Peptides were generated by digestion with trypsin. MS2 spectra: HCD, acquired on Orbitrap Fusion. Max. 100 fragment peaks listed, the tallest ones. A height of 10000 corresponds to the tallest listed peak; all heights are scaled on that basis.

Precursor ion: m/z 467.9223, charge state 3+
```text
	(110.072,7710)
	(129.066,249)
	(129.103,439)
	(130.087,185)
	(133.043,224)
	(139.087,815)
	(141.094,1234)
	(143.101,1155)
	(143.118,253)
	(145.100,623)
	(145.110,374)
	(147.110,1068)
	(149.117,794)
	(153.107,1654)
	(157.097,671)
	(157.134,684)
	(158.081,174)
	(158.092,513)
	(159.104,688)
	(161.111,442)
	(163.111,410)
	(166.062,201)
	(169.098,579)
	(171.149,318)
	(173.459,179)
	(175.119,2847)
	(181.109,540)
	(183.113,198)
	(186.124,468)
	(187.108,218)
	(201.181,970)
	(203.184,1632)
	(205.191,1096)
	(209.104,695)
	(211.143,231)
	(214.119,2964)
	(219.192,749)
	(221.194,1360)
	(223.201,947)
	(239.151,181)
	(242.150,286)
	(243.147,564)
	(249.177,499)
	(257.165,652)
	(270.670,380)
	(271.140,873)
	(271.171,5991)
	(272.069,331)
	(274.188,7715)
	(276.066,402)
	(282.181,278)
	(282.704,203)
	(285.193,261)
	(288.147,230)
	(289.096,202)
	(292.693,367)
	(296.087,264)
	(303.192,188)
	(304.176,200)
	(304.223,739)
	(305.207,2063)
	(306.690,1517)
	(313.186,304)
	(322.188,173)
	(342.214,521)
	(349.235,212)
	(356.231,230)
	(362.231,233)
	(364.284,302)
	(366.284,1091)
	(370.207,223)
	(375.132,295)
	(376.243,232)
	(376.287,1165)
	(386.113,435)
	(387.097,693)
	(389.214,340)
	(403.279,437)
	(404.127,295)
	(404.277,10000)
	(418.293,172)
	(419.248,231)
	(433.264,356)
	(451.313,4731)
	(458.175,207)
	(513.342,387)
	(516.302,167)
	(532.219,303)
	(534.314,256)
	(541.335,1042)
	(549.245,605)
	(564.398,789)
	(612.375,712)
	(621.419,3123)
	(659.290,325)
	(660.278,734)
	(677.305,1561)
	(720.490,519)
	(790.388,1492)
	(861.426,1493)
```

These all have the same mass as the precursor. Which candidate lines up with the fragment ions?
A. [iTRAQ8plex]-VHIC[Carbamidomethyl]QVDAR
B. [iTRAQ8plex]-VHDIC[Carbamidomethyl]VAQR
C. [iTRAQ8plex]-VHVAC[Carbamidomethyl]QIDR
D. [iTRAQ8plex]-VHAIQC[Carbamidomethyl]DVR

Answer D: [iTRAQ8plex]-VHAIQC[Carbamidomethyl]DVR. Matched b and y ion counts: 5 for A, 5 for B, 6 for C and 12 for D.

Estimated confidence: almost certain
Annotated peaks:
m/z 175.119: y1
m/z 274.188: y2
m/z 389.214: y3
m/z 549.245: y4
m/z 677.305: y5
m/z 790.388: y6
m/z 861.426: y7
m/z 404.277: b1
m/z 541.335: b2
m/z 271.171: b2²⁺
m/z 612.375: b3
m/z 306.690: b3²⁺
m/z 158.092: y1-NH3
m/z 257.165: y2-NH3
m/z 532.219: y4-NH3
m/z 659.290: y5-H2O
m/z 660.278: y5-NH3
m/z 376.287: a1
m/z 513.342: a2
m/z 181.109: internal HA-CO
m/z 209.104: internal HA
m/z 242.150: internal IQ
m/z 276.066: internal C[Carbamidomethyl]D
m/z 289.096: internal QC[Carbamidomethyl]
m/z 313.186: internal AIQ
m/z 322.188: internal HAI
m/z 375.132: internal C[Carbamidomethyl]DV
m/z 110.072: imm. H
m/z 133.043: imm. C(cam)